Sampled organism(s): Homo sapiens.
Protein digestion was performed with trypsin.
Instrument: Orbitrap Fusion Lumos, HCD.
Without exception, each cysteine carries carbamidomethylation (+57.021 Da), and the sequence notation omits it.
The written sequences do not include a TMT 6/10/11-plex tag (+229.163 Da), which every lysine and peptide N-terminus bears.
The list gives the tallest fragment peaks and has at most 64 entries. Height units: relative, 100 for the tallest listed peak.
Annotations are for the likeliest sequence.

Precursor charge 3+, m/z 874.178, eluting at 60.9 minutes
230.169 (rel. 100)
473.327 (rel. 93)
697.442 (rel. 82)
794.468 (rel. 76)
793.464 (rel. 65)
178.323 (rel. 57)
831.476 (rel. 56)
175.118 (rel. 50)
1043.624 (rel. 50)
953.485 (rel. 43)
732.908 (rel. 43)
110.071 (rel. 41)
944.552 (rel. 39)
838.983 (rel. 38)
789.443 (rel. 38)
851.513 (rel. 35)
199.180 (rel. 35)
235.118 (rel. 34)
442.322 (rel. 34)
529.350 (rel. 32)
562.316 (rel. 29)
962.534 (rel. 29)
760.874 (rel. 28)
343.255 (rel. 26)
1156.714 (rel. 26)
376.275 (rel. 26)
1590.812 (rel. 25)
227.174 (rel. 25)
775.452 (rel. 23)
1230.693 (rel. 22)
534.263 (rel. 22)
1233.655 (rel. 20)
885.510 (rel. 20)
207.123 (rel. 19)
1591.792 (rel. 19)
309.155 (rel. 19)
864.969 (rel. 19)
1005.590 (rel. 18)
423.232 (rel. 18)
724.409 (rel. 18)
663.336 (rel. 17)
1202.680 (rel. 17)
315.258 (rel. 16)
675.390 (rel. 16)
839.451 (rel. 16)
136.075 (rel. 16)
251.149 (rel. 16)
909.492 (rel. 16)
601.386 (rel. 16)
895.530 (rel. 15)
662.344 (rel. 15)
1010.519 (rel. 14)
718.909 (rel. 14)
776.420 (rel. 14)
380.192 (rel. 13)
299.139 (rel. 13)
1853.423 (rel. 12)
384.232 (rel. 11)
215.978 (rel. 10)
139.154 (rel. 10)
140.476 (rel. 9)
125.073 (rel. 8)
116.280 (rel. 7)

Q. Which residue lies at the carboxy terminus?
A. Lysine (K).

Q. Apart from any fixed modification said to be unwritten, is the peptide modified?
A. None to report.

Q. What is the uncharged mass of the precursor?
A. Subtract 1.00728 from the m/z and multiply the result by 3: 2619.512 Da.

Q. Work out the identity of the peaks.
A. 110.071 [imm H]; 207.123 [int. PH-28]; 230.169 [whole tag]; 235.118 [int. PH]; 251.149 [int. HL]; 309.155 [int. PGPG]; 315.258 [a1]; 343.255 [b1]; 376.275 [y1]; 380.192 [int. PGPQ]; 442.322 [b2]; 473.327 [y2]; 529.350 [b3]; 534.263 [int. PGPGPQ]; 601.386 [y3]; 697.442 [b5]; 724.409 [b13-17^2]; 732.908 [b13^2]; 789.443 [b14^2]; 831.476 [y5]; 838.983 [b15^2]; 851.513 [b7]; 885.510 [y14^2]; 895.530 [b16^2]; 944.552 [y6]; 962.534 [y16^2]; 1005.590 [b9]; 1043.624 [y7]; 1156.714 [y8]; 1230.693 [b11]

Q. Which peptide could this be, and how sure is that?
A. LVSPAPGPGPQPHLVITEQPK
Assignment confidence: almost certain
Lower-ranked matches: none close

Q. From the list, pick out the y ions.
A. y1, y2, y3, y5, y6, y7, y8, y14 and y16.

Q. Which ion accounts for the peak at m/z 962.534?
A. m/z 962.534 is y16^2: the last 16 residues (PGPGPQPHLVITEQPK), charge 2+.

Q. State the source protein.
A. Transcription factor RelB (RELB, Q01201), residues 114 to 134.

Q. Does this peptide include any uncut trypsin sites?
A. Missed sites: 0.